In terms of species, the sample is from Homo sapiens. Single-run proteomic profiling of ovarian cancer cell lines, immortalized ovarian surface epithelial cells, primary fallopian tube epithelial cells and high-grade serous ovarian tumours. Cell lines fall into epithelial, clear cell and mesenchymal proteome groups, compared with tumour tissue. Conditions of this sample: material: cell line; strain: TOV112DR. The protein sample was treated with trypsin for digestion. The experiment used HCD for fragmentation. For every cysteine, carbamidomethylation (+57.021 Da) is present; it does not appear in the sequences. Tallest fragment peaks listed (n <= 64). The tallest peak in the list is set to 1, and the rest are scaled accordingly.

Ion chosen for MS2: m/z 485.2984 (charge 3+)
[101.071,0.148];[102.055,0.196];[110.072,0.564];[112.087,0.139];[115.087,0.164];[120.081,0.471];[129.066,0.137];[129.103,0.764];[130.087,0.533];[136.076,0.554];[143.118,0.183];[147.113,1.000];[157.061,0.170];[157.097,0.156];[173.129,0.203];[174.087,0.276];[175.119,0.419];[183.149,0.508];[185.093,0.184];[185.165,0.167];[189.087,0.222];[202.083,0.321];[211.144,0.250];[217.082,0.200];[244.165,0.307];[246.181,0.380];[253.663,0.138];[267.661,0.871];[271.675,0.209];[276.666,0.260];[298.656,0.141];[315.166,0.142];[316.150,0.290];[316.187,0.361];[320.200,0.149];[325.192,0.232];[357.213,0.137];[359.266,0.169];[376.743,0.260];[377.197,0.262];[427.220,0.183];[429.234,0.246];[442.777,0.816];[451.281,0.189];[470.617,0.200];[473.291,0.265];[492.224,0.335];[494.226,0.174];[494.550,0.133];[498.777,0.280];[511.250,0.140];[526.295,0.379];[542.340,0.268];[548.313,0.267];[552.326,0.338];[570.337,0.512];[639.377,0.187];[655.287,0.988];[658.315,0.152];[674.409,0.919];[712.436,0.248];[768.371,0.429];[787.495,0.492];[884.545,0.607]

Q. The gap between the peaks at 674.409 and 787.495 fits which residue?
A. gap=113.086; residue=leucine or isoleucine (L/I); residue mass=113.084

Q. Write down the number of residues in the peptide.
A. Peptide length = 13 residues.

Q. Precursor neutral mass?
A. That works out to 1452.873 Da: (m/z − 1.00728) × 3.

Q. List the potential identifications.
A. RKPSTPLSEVIVK
ID confidence: 0.99

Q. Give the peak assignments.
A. E immonium 102.055 | R-NH3 immonium 112.087 | y(1)-H2O 129.103 | y(1)-NH3 130.087 | y(1) 147.113 | y(2) 246.181 | b(5)-H2O^2 276.666 | SEV internal 316.150 | b(6)-H2O^2 325.192 | y(3) 359.266 | PLSE internal 427.220 | LSEV internal 429.234 | y(8)^2 442.777 | b(4)-H2O 451.281 | b(9)^2 498.777 | a(5) 542.340 | b(10)^2 548.313 | b(5)-H2O 552.326 | b(5) 570.337 | PLSEVI internal 639.377 | y(6) 674.409 | y(7) 787.495 | y(8) 884.545
Probable second peptide in the scan: NSLYDMAR/2 at m/z 485.23, with y(1) 175.119 | b(2) 202.083 | b(3) 315.166 | y(3) 377.197 | y(4) 492.224 | y(5) 655.287 | y(6) 768.371